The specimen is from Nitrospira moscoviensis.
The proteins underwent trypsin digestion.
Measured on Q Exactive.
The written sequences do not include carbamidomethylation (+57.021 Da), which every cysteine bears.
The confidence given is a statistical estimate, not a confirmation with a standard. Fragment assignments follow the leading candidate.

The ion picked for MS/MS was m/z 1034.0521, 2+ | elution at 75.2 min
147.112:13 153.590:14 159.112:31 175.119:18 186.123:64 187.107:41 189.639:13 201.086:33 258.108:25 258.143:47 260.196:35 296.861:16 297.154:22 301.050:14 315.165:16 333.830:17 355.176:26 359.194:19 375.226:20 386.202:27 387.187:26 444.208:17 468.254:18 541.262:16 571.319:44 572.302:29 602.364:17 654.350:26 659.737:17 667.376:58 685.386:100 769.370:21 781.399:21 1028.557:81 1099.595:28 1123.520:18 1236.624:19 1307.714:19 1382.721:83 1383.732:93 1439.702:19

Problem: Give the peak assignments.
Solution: y1 (147.11); y2 (260.20); y3 (375.23); y9 (1028.56); y10 (1099.60); y12 (1382.72); b2 (187.11); b3 (258.14); b4 (387.19); b5 (444.21); b6 (572.30); b7 (685.39); b7-H2O (667.38); b15-H2O²⁺ (781.40); a2 (159.11); a4 (359.19); internal GK (186.12); internal AE (201.09); internal AEG (258.11); internal EGK-H2O (297.15); internal EGK (315.17); internal PWA (355.18); internal AEGK (386.20); internal PTEVN (541.26); y12 iso1 (1383.73)

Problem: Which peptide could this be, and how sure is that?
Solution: SVAEGKLPWAPTEVNIDIK
Chance of being right: 99%

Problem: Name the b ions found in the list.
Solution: b2, b3, b4, b5, b6 and b7.